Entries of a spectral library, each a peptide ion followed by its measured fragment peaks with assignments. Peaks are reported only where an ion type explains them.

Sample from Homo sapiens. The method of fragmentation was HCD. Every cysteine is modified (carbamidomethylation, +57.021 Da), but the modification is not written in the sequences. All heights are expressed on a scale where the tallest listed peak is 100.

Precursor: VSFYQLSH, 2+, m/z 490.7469
101.071 = 9.0 = immonium Q
110.072 = 20.5 = immonium H
120.081 = 100.0 = immonium F
136.076 = 40.9 = immonium Y
156.077 = 51.2 = y1
159.113 = 39.1 = a2
169.097 = 2.4 = b2-H2O
183.111 = 2.6 = internal LS-H2O
187.108 = 33.6 = b2
201.123 = 6.3 = internal LS
207.113 = 24.0 = internal SF-CO
225.098 = 12.6 = y2-H2O
235.108 = 9.6 = internal SF
242.149 = 5.7 = internal QL
243.109 = 56.9 = y2
283.145 = 17.5 = internal FY-CO
292.129 = 22.5 = internal YQ
311.138 = 8.0 = internal FY
316.166 = 11.9 = b3-H2O
356.193 = 28.5 = y3
439.198 = 11.9 = internal FYQ
466.239 = 9.1 = y4-H2O
467.227 = 14.9 = y4-NH3
484.252 = 19.8 = y4
647.317 = 35.3 = y5
794.383 = 21.1 = y6
863.399 = 3.4 = y7-H2O
881.416 = 33.6 = y7
Certainty: high

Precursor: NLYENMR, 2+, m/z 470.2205
136.075 = 10.9 = immonium Y
158.092 = 1.9 = y1-NH3
175.119 = 10.9 = y1
200.139 = 66.5 = a2
228.133 = 10.7 = b2
265.117 = 1.6 = internal YE-CO
289.132 = 1.4 = y2-NH3
293.112 = 2.0 = internal YE
306.158 = 3.0 = y2
356.656 = 1.4 = y5²⁺
391.197 = 4.1 = b3
403.172 = 2.9 = y3-NH3
407.153 = 2.7 = internal YEN
420.201 = 14.3 = y3
531.232 = 5.4 = y4-H2O
549.243 = 36.4 = y4
694.297 = 1.9 = y5-H2O
695.281 = 4.0 = y5-NH3
712.306 = 100.0 = y5
825.390 = 4.0 = y6
Certainty: high

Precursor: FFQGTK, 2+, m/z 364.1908
120.081 = 100.0 = immonium F
129.102 = 9.2 = y1-H2O
130.086 = 4.0 = y1-NH3
147.112 = 7.0 = y1
230.149 = 2.1 = y2-H2O
248.161 = 4.0 = y2
267.148 = 31.6 = a2
269.124 = 2.3 = internal QGT-H2O
276.135 = 3.3 = internal FQ
287.134 = 3.8 = internal QGT
295.143 = 3.5 = b2
305.181 = 17.4 = y3
333.156 = 1.1 = internal FQG
415.228 = 14.0 = y4-H2O
416.212 = 25.2 = y4-NH3
433.238 = 18.0 = y4
562.297 = 2.1 = y5-H2O
563.283 = 1.0 = y5-NH3
580.307 = 38.7 = y5
Certainty: high